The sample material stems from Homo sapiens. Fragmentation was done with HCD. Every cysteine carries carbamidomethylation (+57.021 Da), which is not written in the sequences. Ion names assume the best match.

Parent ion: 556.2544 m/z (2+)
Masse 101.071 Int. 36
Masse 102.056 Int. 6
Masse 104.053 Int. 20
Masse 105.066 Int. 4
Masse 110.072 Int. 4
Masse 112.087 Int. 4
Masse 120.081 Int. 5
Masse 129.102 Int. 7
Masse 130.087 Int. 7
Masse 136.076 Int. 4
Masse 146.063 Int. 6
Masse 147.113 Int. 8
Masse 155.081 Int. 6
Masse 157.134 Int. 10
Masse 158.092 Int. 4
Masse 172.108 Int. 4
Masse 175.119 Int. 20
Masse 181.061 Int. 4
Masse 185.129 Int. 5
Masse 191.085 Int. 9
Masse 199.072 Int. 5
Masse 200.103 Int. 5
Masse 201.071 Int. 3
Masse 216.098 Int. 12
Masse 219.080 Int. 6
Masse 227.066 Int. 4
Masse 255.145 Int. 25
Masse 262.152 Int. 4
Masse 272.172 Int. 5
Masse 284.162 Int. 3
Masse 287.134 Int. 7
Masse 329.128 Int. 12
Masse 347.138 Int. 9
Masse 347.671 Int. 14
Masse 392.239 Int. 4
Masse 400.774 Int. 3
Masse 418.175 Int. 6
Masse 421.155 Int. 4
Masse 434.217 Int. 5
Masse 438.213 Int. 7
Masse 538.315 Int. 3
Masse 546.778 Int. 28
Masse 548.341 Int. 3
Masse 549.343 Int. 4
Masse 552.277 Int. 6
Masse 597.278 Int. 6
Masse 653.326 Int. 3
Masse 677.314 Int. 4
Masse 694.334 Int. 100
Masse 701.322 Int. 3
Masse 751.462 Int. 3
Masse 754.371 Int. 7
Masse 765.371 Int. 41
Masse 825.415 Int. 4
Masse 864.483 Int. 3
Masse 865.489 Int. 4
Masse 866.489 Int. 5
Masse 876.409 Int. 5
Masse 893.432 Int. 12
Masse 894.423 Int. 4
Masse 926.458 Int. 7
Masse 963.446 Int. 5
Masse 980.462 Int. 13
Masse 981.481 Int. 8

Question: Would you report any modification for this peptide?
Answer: No.

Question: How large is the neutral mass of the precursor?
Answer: 1110.494 Da, obtained as 2 × (m/z − 1.00728).

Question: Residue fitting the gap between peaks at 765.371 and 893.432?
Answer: The residue matching the gap of 128.061 is glutamine (Q), residue mass 128.059.

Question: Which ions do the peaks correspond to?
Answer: 175.119 (y1); 434.217 (y3); 597.278 (y4); 694.334 (y5); 347.671 (y5 2+); 765.371 (y6); 893.432 (y7); 980.462 (y8); 219.080 (b2); 347.138 (b3); 418.175 (b4); 158.092 (y1-NH3); 677.314 (y5-NH3); 876.409 (y7-NH3); 201.071 (b2-H2O); 329.128 (b3-H2O); 191.085 (a2); 172.108 (internal QA-CO); 200.103 (internal QA); 216.098 (internal SQ); 287.134 (internal SQA); 421.155 (internal PYC); 101.071 (Imm-Q); 104.053 (Imm-M); 112.087 (Imm-R-NH3); 136.076 (Imm-Y)

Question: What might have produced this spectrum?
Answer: MSQAPYCVR
Confidence: 99%
Alternatives: none in contention

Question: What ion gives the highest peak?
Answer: At m/z 694.334: y5, corresponding to the last 5 residues (PYCVR), charge 1+.